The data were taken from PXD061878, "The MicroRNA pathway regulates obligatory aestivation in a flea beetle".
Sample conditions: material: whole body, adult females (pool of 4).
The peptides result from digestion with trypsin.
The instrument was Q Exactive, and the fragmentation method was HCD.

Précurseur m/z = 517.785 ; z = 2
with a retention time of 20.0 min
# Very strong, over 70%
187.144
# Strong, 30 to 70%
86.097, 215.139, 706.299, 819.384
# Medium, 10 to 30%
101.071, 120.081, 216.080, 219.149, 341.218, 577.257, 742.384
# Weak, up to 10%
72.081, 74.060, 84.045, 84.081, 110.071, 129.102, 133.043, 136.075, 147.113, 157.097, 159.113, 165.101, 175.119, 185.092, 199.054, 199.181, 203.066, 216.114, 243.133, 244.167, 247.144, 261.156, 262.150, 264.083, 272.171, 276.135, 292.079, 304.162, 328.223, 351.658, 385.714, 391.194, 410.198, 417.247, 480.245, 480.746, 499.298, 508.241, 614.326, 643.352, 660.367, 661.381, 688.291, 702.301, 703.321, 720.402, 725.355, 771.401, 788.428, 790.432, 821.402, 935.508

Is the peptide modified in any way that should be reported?
No.

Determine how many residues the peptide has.
Residue count: 9.

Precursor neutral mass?
The neutral mass is 1033.555 Da, from (m/z − 1.00728) × 2.

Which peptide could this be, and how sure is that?
  VFQANTLNK: 99%

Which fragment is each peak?
72.081 -> imm(V), 74.060 -> imm(T), 84.045 -> imm(Q-NH3), 84.081 -> imm(K-NH3), 86.097 -> imm(L/I), 101.071 -> imm(Q), 120.081 -> imm(F), 129.102 -> y(1)-H2O, 147.113 -> y(1), 219.149 -> a(2), 247.144 -> b(2), 261.156 -> y(2), 385.714 -> y(7)-H2O^2, 660.367 -> y(6), 771.401 -> y(7)-NH3, 788.428 -> y(7)